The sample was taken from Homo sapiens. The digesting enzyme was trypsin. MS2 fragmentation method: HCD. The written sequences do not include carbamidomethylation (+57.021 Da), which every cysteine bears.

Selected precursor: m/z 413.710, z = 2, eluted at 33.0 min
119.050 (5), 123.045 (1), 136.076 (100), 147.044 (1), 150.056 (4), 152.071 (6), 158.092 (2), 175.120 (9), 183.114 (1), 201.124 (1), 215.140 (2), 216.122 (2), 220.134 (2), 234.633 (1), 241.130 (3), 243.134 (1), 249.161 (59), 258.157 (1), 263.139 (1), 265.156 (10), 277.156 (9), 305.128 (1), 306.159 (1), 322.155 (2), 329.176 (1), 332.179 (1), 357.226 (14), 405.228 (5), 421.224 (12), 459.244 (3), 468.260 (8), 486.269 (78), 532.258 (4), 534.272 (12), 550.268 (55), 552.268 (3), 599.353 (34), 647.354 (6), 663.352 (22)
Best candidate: YLEVM[+15.9949]R
How sure: moderate, 80%
Next best: YIEVM[+15.9949]R [very weak, 20%]
Explained peaks, assuming the first: 136.076 (Y immonium), 486.269 (y4-CH4SO), 249.161 (a2), 550.268 (y4), 599.353 (y5-CH4SO), 663.352 (y5), 357.226 (y3-CH4SO), 421.224 (y3), 175.120 (y1), 277.156 (b2), 532.258 (y4-H2O), 215.140 (int LE-CO), 322.155 (y2), 158.092 (y1-NH3), 243.134 (int LE), 258.157 (y2-CH4SO), 305.128 (y2-NH3), 332.179 (y5++)